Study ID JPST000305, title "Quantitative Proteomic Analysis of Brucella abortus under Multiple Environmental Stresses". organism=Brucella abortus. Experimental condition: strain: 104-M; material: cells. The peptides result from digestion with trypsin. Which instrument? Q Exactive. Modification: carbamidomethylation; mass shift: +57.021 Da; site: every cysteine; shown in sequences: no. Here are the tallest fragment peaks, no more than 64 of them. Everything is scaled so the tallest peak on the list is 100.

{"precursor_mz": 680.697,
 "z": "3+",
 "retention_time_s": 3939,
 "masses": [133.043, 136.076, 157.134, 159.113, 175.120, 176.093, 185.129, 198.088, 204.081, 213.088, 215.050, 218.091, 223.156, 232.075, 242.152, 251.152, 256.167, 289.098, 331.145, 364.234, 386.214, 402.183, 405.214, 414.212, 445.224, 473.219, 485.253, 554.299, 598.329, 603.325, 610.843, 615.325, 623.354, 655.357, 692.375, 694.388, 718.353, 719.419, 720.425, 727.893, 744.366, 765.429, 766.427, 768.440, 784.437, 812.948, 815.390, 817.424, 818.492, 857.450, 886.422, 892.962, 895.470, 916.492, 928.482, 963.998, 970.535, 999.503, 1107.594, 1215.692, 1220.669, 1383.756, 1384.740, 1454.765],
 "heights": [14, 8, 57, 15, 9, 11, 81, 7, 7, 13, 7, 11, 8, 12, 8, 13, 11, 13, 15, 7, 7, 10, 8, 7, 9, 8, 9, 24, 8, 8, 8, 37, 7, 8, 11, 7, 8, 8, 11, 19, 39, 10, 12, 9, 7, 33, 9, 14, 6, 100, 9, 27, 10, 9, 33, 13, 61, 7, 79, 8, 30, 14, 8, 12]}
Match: LAACGLAYIHIIEGATGGPR, confident
Calculated monoisotopic mass: 2039.0622 Da
Bond coverage: 15 of 19
Protein: Oxidoreductase, FMN-binding (BruAb2_0331, Q579C2)
Location: 257-276
Order not fixed by the main ion series: G14-T16, G17-P19
Peak annotations:
ion	m/z
imm C(cam)	133.043
imm Y	136.076
a_2	157.134
y_1	175.120
b_2	185.129
int. AC-CO	204.081
int. IH-CO	223.156
int. AC	232.075
int. GLA	242.152
int. IH	251.152
b_3	256.167
int. ACG	289.098
int. CGL	331.145
int. IHI	364.234
y_4	386.214
int. ACGL	402.183
int. GLAY	405.214
int. YIH	414.212
a_5	445.224
b_5	473.219
int. AYIH	485.253
y_11(2+)	554.299
y_12(2+)	610.843
y_7	615.325
y_13(2+)	692.375
y_14(2+)	727.893
y_8	744.366
y_15(2+)	784.437
y_16(2+)	812.948
y_9	857.450
y_17(2+)	892.962
y_18(2+)	928.482
y_19(2+)	963.998
y_10	970.535
y_11	1107.594
y_12	1220.669